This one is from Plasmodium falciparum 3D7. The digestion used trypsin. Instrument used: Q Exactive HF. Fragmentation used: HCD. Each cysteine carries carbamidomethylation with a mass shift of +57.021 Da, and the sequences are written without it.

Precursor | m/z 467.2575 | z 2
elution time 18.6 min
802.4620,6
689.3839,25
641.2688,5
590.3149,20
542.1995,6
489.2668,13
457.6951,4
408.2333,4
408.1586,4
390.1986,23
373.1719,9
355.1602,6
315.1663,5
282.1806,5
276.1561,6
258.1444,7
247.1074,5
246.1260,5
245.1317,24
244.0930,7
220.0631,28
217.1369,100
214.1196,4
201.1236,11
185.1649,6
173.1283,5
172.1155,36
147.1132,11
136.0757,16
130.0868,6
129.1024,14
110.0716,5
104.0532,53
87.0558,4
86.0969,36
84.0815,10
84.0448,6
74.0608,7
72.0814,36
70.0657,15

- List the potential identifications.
  MLVTVNEK
Certainty: 99%

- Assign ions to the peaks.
    147.1132 y1+
  276.1561 y2+
  390.1986 y3+
  489.2668 y4+
  590.3149 y5+
  689.3839 y6+
  802.4620 y7+
  245.1317 b2+
  129.1024 y1-H2O+
  130.0868 y1-NH3+
  258.1444 y2-H2O+
  373.1719 y3-NH3+
  217.1369 a2+
  173.1283 internal VT-CO
  201.1236 internal VT
  214.1196 internal VN
  244.0930 internal NE
  315.1663 internal TVN
  72.0814 imm V
  74.0608 imm T
  84.0448 imm E-H2O
  84.0815 imm K-NH3
  86.0969 imm L/I
  87.0558 imm N
  104.0532 imm M

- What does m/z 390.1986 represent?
  It is y3+ at m/z 390.1986: the last 3 residues (NEK), charge 1+.

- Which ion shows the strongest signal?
  You are looking at a2+ at m/z 217.1369, which corresponds to the first 2 residues (ML), charge 1+, minus CO.